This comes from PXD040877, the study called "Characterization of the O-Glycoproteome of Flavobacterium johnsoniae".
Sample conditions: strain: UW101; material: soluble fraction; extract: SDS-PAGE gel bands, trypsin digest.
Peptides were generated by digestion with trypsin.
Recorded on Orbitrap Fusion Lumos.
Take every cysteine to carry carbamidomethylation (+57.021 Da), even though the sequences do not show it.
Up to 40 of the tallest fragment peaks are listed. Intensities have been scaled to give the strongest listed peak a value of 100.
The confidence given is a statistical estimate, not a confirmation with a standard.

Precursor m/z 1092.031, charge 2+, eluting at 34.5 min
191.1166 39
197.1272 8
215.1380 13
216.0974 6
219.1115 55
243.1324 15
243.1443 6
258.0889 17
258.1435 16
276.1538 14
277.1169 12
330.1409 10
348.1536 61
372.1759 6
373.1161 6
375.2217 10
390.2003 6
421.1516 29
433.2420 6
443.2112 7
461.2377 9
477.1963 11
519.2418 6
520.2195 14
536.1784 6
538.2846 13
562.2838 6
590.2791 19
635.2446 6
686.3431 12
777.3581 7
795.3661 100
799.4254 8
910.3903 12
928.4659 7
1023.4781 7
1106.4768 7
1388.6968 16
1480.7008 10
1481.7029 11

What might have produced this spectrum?
AFEIEISQNKIDPCYVEK
Certainty: 0.99
Alternatives: none close

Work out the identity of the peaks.
* 191.1166 = a2
* 215.1380 = int EI-CO
* 216.0974 = int SQ
* 219.1115 = b2
* 243.1324 = int EI
* 243.1443 = int NK
* 258.0889 = int PC
* 258.1435 = y2-H2O
* 276.1538 = y2
* 277.1169 = int FE
* 330.1409 = b3-H2O
* 348.1536 = b3
* 372.1759 = int EIE
* 373.1161 = int DPC
* 375.2217 = y3
* 390.2003 = int FEI
* 421.1516 = int PCY
* 433.2420 = a4
* 461.2377 = b4
* 519.2418 = int FEIE
* 520.2195 = int PCYV
* 536.1784 = int DPCY
* 538.2846 = y4
* 562.2838 = a5
* 590.2791 = b5
* 686.3431 = b12-NH3^2+
* 777.3581 = y6-H2O
* 795.3661 = y6
* 910.3903 = y7
* 1023.4781 = y8
* 1388.6968 = b12
* 1480.7008 = y12
* 1481.7029 = y12 iso1

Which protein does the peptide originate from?
Aspartate kinase (Fjoh_2575, A5FGQ9), residues 376 to 393.